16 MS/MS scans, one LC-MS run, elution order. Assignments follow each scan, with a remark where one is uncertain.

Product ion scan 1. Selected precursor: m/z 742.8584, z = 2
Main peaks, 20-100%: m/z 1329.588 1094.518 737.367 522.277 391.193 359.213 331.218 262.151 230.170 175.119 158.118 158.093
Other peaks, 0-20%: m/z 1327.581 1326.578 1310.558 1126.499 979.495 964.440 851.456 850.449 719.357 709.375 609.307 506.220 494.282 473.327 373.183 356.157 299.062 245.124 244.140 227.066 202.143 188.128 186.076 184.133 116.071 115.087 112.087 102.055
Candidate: [TMT6plex]-EYSQLEN[Deamidated]ESR
Certainty: confident, 99%
Modified residues: a TMT 6/10/11-plex tag on the N-terminus and deamidation on N7
Calculated mass: 1483.6994 Da
Precursor mass error: +1.9 ppm
Cleavages seen: 9 of 9
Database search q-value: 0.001
Protein match: Isoform 3 of Titin (Ttn, A2ASS6-3)
Stretches of unproven order: none
Fragment assignments: 102.055 Imm-E, 112.087 Imm-R-NH3, 158.093 y1-NH3, 175.119 y1, 230.170 cleaved tag, 244.140 y2-H2O, 245.124 y2-NH3, 262.151 y2, 331.218 a1, 359.213 b1, 373.183 y3-H2O, 391.193 y3, 494.282 a2, 506.220 y4, 522.277 b2, 609.307 b3, 709.375 a4, 719.357 b4-H2O, 737.367 b4, 850.449 b5, 851.456 b5 M+1, 979.495 b6, 1094.518 b7, 1126.499 y9

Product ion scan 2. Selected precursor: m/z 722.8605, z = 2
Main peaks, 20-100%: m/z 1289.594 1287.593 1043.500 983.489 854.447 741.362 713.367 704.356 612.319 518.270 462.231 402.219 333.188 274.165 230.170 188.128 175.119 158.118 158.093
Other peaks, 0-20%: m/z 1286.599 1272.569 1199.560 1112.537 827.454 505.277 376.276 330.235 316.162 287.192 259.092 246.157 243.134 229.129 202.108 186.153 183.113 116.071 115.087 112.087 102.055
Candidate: [TMT6plex]-GDK[TMT6plex]GETGER plus a calcium ion in place of two protons (+37.947 Da), site not determined
Certainty: probable, 90%
Protein match: Collagen alpha-1(III) chain (Col3a1, P08121)
Fragment assignments: 102.055 Imm-E, 112.087 Imm-R-NH3, 158.093 y1-NH3, 175.119 y1, 230.170 cleaved tag, 287.192 b1, 402.219 b2, 462.231 y4, 983.489 b5, 1043.500 y7

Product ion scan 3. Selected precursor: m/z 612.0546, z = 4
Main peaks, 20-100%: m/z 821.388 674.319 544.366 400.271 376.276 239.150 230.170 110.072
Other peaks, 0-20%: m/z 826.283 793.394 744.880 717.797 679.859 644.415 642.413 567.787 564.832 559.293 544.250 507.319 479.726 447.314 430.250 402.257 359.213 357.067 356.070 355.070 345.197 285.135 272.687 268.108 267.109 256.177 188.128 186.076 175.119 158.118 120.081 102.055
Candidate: [TMT6plex]-EAEN[Deamidated]FHEDDDVDVRPAK[TMT6plex]
Certainty: confident, 99%
Modified residues: a TMT 6/10/11-plex tag on the N-terminus, deamidation on N4 and a TMT 6/10/11-plex tag on K17
Calculated mass: 2444.1861 Da
Precursor mass error: +1.3 ppm
Cleavages seen: 13 of 16
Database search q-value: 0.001
Protein match: Nexilin (Nexn, Q7TPW1)
Stretches of unproven order: V11-D12, V13-R14
Fragment assignments: 102.055 Imm-E, 110.072 Imm-H, 120.081 Imm-F, 230.170 cleaved tag, 256.177 int. VR, 267.109 int. HE, 272.687 y3 2+, 285.135 int. FH, 359.213 b1, 376.276 y1, 400.271 y5 2+, 402.257 a2, 430.250 b2, 447.314 y2, 479.726 b6 2+, 507.319 y7 2+, 544.250 b7 2+, 544.366 y3, 559.293 b3, 564.832 y8 2+, 674.319 b4, 679.859 y10 2+, 793.394 a5, 821.388 b5

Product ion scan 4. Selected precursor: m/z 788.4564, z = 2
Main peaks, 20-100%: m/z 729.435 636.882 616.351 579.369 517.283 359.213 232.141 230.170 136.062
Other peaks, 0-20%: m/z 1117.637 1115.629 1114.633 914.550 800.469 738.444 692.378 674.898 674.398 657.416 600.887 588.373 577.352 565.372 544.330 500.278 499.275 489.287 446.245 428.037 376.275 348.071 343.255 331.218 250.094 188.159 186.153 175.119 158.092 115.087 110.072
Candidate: [TMT6plex]-ESAVIAK[Succinyl]DGK[TMT6plex]
Certainty: probable, 90%
Modified residues: a TMT 6/10/11-plex tag on the N-terminus, succinylation on K7 and a TMT 6/10/11-plex tag on K10
Calculated mass: 1574.8921 Da
Precursor mass error: +3.9 ppm
Cleavages seen: 7 of 9
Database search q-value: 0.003
Protein match: Myosin-binding protein C, slow-type (Mybpc1, A0A571BEN1)
Stretches of unproven order: K7-G9
Fragment assignments: 230.170 cleaved tag, 331.218 a1, 359.213 b1, 376.275 y1, 446.245 b2, 489.287 a3, 499.275 b3-H2O, 517.283 b3, 616.351 b4, 729.435 b5, 800.469 b6

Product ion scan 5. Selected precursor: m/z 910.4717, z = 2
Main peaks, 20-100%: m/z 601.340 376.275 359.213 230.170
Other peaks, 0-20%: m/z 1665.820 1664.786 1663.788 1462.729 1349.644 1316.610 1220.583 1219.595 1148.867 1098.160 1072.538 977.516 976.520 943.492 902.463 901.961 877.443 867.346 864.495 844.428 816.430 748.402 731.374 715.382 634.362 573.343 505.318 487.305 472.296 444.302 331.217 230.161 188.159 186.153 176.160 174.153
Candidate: [TMT6plex]-ELENEVENEQ[Deamidated]K[TMT6plex]
Certainty: confident, 99%
Modified residues: a TMT 6/10/11-plex tag on the N-terminus, deamidation on Q10 and a TMT 6/10/11-plex tag on K11
Calculated mass: 1818.9253 Da
Precursor mass error: +2.0 ppm
Cleavages seen: 10 of 10
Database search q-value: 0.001
Stretches of unproven order: none
Fragment assignments: 230.170 cleaved tag, 331.217 a1, 359.213 b1, 376.275 y1, 444.302 a2, 472.296 b2, 487.305 y2-H2O, 505.318 y2, 573.343 a3, 601.340 b3, 634.362 y3, 715.382 b4, 731.374 y10 2+, 748.402 y4, 816.430 a5, 844.428 b5, 877.443 y5, 901.961 parent-NH3 2+, 943.492 b6, 976.520 y6, 1072.538 b7, 1219.595 y8

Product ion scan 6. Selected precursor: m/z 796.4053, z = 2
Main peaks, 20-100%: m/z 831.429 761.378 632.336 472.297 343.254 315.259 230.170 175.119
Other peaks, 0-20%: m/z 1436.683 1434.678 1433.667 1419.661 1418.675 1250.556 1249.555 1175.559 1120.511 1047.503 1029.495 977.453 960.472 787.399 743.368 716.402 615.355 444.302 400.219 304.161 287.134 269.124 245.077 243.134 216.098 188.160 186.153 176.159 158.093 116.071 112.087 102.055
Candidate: [TMT6plex]-LEE[Methyl]TDESQLER
Certainty: probable, 90%
Modified residues: a TMT 6/10/11-plex tag on the N-terminus and methylation on E3
Calculated mass: 1590.7940 Da
Precursor mass error: +1.3 ppm
Cleavages seen: 10 of 10
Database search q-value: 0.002
Protein match: Titin (Ttn, A2ASS6)
Stretches of unproven order: none
Fragment assignments: 102.055 Imm-E, 112.087 Imm-R-NH3, 158.093 y1-NH3, 175.119 y1, 216.098 int. SQ, 230.170 cleaved tag, 243.134 int. LE, 245.077 int. DE, 287.134 y2-NH3, 304.161 y2, 315.259 a1, 343.254 b1, 400.219 y3-NH3, 444.302 a2, 472.297 b2, 615.355 b3, 632.336 y5, 716.402 b4, 743.368 y6-H2O, 761.378 y6, 787.399 parent-H2O 2+, 831.429 b5, 960.472 b6, 977.453 y8, 1029.495 b7-H2O, 1047.503 b7, 1120.511 y9, 1175.559 b8, 1249.555 y10, 1250.556 y10 M+1

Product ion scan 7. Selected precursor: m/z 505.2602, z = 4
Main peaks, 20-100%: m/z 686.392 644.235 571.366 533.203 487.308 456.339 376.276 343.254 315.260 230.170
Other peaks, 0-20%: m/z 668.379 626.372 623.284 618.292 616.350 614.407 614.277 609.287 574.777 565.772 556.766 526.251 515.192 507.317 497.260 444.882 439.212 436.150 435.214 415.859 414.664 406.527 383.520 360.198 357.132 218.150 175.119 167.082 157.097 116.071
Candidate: [TMT6plex]-ILDDPSPPQPGEEK[TMT6plex] + a calcium ion in place of two protons (+37.947 Da) (site open)
Certainty: probable, 90%
Protein match: Carnitine O-palmitoyltransferase 1, muscle isoform (Cpt1b, Q924X2)
Fragment assignments: 230.170 cleaved tag, 315.260 a1, 343.254 b1, 376.276 y1, 456.339 b2, 487.308 y2-H2O, 526.251 y7 2+, 565.772 y8-H2O 2+, 571.366 b3, 574.777 y8 2+, 609.287 y9-H2O 2+, 618.292 y9 2+, 644.235 int. PPQPGE[Cation:Ca], 668.379 b4-H2O, 686.392 b4

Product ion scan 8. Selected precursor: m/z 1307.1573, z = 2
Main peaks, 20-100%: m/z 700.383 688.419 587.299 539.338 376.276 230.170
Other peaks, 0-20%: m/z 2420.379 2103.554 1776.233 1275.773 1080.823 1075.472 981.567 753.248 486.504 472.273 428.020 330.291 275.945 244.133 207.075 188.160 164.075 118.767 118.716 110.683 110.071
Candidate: [TMT6plex]-AGNDLIESSEGEEASNLQYK[TMT6plex] selected as M+1
Certainty: probable, 90%
Modified residues: a TMT 6/10/11-plex tag on the N-terminus and a TMT 6/10/11-plex tag on K20
Calculated mass: 2611.3019 Da
Cleavages seen: 6 of 19
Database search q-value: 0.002
Protein match: Dystonin (Dst, Q91ZU6)
Stretches of unproven order: A1-N3, I6-A14, S15-Q18
Fragment assignments: 230.170 cleaved tag, 376.276 y1, 472.273 b3, 539.338 y2, 587.299 b4, 700.383 b5, 981.567 y6

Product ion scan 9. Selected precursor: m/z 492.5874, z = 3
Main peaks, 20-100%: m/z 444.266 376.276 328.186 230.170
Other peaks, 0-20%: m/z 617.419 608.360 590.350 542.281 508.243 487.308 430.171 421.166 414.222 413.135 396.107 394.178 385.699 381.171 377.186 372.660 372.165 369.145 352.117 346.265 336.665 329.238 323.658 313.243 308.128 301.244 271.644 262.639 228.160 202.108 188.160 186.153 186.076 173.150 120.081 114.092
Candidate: none found

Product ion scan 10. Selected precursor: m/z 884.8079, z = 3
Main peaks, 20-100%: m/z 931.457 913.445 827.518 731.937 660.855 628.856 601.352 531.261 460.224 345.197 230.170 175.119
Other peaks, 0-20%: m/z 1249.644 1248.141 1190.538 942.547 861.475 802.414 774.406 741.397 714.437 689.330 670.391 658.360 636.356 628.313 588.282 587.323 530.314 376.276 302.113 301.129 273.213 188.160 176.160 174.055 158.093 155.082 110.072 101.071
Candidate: [TMT6plex]-DDQTLESGDK[TMT6plex]YDIIAD[Dehydrated]GK[TMT6plex]
Certainty: probable, 85%
Other candidates: something else (unlikely, 15%)
Modified residues: a TMT 6/10/11-plex tag on the N-terminus, a TMT 6/10/11-plex tag on K10, dehydration on D16 and a TMT 6/10/11-plex tag on K18
Calculated mass: 2651.3899 Da
Precursor mass error: +4.5 ppm
Cleavages seen: 14 of 17
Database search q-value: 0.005
Protein match: Titin (Ttn, A2ASS6)
Stretches of unproven order: S7-D9, D16-G17
Fragment assignments: 101.071 Imm-Q, 230.170 cleaved tag, 345.197 b1, 376.276 y1, 460.224 b2, 530.314 y3, 588.282 b3, 601.352 y4, 636.356 int. DK[TMT6plex]Y, 689.330 b4, 714.437 y5, 731.937 y9 2+, 774.406 b10 2+, 802.414 b5, 827.518 y6, 861.475 y12 2+, 913.445 b12 2+, 931.457 b6, 942.547 y7, 1190.538 b9

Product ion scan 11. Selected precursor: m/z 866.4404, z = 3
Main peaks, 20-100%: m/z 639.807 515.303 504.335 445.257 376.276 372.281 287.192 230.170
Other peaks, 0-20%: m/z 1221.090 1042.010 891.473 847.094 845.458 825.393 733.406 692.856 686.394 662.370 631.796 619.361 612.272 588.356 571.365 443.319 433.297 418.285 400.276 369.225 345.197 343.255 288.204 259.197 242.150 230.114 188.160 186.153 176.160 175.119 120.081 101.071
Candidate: [TMT6plex]-GIN[Deamidated]FTQLSIDNC[Carbamidomethyl]DRNDAGK[TMT6plex]
Certainty: confident, 99%
Modified residues: a TMT 6/10/11-plex tag on the N-terminus, deamidation on N3, carbamidomethylation on C12 and a TMT 6/10/11-plex tag on K19
Calculated mass: 2596.2957 Da
Precursor mass error: +1.4 ppm
Cleavages seen: 12 of 18
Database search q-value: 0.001
Protein match: Titin (Ttn, A2ASS6)
Stretches of unproven order: T5-Q6, L7-D10, N11-D13
Fragment assignments: 101.071 Imm-Q, 120.081 Imm-F, 230.114 int. TQ, 230.170 cleaved tag, 242.150 int. QL, 259.197 a1, 287.192 b1, 372.281 a2, 376.276 y1, 400.276 b2, 433.297 y2, 445.257 y6 2+, 504.335 y3, 515.303 b3, 619.361 y4, 639.807 y9 2+, 662.370 b4, 733.406 y5, 891.473 b6, 1042.010 y16 2+

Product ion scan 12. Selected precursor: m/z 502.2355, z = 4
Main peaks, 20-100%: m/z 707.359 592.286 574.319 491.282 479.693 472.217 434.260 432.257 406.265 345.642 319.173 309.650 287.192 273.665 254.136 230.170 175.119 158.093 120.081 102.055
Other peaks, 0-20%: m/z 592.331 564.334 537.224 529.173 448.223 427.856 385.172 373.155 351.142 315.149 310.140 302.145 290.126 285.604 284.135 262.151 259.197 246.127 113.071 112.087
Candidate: [TMT6plex]-GFGTDEQAIIDC[Carbamidomethyl]LGSR with a calcium ion in place of two protons (+37.947 Da); the site is not settled
Certainty: probable, 90%
Protein match: Annexin A11 (Anxa11, P97384)
Fragment assignments: 102.055 Imm-E, 112.087 Imm-R-NH3, 120.081 Imm-F, 158.093 y1-NH3, 175.119 y1, 230.170 cleaved tag, 259.197 a1, 262.151 y2, 287.192 b1, 302.145 y3-NH3, 319.173 y3, 406.265 a2, 432.257 y4, 434.260 b2, 491.282 b3, 564.334 a4, 574.319 b4-H2O, 592.286 y5, 592.331 b4, 707.359 b5

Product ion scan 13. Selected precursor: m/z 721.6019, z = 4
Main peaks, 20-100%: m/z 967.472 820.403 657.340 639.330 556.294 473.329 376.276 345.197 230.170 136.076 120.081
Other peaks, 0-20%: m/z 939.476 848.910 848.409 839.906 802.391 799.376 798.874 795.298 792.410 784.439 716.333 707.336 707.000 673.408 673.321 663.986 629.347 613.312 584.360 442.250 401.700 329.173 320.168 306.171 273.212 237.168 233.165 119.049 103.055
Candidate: [TMT6plex]-DPNTYFIVGTAM[Oxidation]VYPEEAEPK[TMT6plex] with a calcium ion in place of two protons (+37.947 Da) (unlocalised)
Certainty: unlikely, 35%
Other candidates: [TMT6plex]-DPNTYFIVGTAMVYP[Oxidation]EEAEPK[TMT6plex] plus a calcium ion in place of two protons (+37.947 Da), site not determined (unlikely, 5%); something else (possible, 60%)
Localization is not certain.
Fragment assignments (best match): 120.081 Imm-F, 136.076 Imm-Y, 230.170 cleaved tag, 237.168 y2 2+, 345.197 b1, 376.276 y1, 442.250 b2, 473.329 y2, 556.294 b3, 584.360 y3-H2O, 629.347 a4, 639.330 b4-H2O, 657.340 b4, 673.408 y4, 784.439 y5-H2O, 792.410 a5, 802.391 b5-H2O, 820.403 b5, 939.476 a6, 967.472 b6

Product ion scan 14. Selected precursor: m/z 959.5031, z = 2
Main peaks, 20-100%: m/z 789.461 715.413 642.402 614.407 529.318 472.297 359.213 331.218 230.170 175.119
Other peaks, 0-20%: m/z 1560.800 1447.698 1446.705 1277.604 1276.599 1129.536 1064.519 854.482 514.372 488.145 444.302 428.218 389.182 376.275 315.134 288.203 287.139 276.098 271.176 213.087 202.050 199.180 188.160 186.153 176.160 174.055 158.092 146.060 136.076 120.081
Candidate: [TMT6plex]-ELGLPDC[Carbamidomethyl]DGW[Dioxidation]LLLR
Certainty: probable, 90%
Modified residues: a TMT 6/10/11-plex tag on the N-terminus, carbamidomethylation on C7 and dioxidation on W10
Calculated mass: 1916.9869 Da
Precursor mass error: +2.5 ppm
Cleavages seen: 9 of 13
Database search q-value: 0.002
Protein match: Connector enhancer of kinase suppressor of Ras 1 (Cnksr1, A2A9K7)
Stretches of unproven order: P5-D6, C7-D8, G9-W10
Fragment assignments: 158.092 y1-NH3, 175.119 y1, 213.087 int. PD, 230.170 cleaved tag, 271.176 y2-NH3, 276.098 int. GW[Dioxidation], 288.203 y2, 331.218 a1, 359.213 b1, 389.182 int. GW[Dioxidation]L, 444.302 a2, 472.297 b2, 488.145 int. PDC[Carbamidomethyl]D, 514.372 y4, 529.318 b3, 614.407 a4, 642.402 b4, 715.413 y5-NH3, 789.461 y6, 854.482 b6, 1064.519 y8, 1129.536 b8, 1276.599 y10, 1277.604 y10 M+1, 1446.705 y12, 1447.698 y12 M+1

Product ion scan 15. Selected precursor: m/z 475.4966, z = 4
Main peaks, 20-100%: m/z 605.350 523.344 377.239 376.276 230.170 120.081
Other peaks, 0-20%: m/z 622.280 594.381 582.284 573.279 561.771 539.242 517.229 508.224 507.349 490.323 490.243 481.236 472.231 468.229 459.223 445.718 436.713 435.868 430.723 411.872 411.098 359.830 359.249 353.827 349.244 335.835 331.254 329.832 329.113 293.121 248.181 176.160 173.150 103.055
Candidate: [TMT6plex]-FLDTAFDLDAFK[TMT6plex] + a calcium ion in place of two protons (+37.947 Da) (site open)
Certainty: probable, 90%
Protein match: 2-oxoglutarate dehydrogenase complex component E1 (Ogdh, Q60597)
Fragment assignments: 120.081 Imm-F, 230.170 cleaved tag, 349.244 a1, 359.249 y1-NH3, 376.276 y1, 377.239 b1, 430.723 y5 2+, 490.323 b2, 523.344 y2, 561.771 y7 2+, 594.381 y3, 605.350 b3

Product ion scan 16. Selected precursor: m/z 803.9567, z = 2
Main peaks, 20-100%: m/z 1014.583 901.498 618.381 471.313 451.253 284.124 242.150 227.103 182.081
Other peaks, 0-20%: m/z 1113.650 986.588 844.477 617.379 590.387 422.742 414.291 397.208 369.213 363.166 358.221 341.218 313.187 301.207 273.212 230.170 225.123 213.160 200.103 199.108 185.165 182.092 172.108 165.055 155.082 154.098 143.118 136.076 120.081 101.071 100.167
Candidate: [TMT6plex]-ALGFPEGLVIQAY
Certainty: possible, 50%
Other candidates: [TMT6plex]-ALGFPEGLVLQAY (possible, 50%)
The sequence fits with Ile and with Leu.
Fragment assignments (best match): 101.071 Imm-Q, 120.081 Imm-F, 136.076 Imm-Y, 172.108 int. QA-CO, 182.081 y1, 185.165 int. LV-CO, 199.108 int. PE-CO, 200.103 int. QA, 213.160 int. LV, 227.103 int. PE, 230.170 cleaved tag, 242.150 int. IQ, 273.212 a1, 284.124 int. PEG, 301.207 b1, 313.187 int. IQA, 341.218 int. VIQ, 363.166 y3-H2O, 397.208 int. PEGL, 414.291 b2, 471.313 b3, 590.387 a4, 618.381 b4, 844.477 b6, 901.498 b7, 986.588 a8, 1014.583 b8, 1113.650 b9

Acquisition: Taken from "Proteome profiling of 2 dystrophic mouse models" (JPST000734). The sample was taken from Mus musculus. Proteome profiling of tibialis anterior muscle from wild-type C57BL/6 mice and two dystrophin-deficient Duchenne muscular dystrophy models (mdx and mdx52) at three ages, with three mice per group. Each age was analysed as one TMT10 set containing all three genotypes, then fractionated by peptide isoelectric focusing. Sample conditions: strain: C57BL/6 background; material: tibialis anterior muscle; health: mixed: healthy and Duchenne muscular dystrophy models; time: 80 weeks of age; multiplexed genotypes: wild type, mdx, mdx52 (3 mice each); fraction: IEF fraction 14. Peptides were generated by digestion with trypsin. Fragmentation was carried out by HCD, with Q Exactive as the instrument.